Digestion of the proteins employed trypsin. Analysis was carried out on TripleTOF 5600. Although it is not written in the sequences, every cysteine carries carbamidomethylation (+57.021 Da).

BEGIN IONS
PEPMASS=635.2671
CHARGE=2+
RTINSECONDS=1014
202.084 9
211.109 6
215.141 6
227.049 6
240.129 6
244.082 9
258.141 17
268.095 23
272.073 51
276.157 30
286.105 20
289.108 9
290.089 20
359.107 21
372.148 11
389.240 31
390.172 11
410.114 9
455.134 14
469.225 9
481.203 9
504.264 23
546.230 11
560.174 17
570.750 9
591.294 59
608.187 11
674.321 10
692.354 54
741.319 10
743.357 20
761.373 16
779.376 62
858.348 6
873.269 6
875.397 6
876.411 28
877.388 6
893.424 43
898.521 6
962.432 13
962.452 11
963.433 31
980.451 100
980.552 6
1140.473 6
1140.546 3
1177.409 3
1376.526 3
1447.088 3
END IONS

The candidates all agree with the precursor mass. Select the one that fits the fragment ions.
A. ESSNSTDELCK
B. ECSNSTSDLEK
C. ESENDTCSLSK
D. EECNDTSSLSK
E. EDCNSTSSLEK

B
b and y ion matches: 2 for A, 10 for B, 2 for C, 2 for D and 4 for E.

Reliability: 99%
Interpreted peaks: 276.157 (y2), 389.240 (y3), 504.264 (y4), 591.294 (y5), 692.354 (y6), 779.376 (y7), 893.424 (y8), 980.451 (y9), 1140.473 (y10), 570.750 (y10++), 258.141 (y2-H2O), 761.373 (y7-H2O), 875.397 (y8-H2O), 876.411 (y8-NH3), 962.452 (y9-H2O), 963.433 (y9-NH3), 272.073 (b2-H2O), 359.107 (b3-H2O), 560.174 (b5-H2O), 202.084 (int. SN)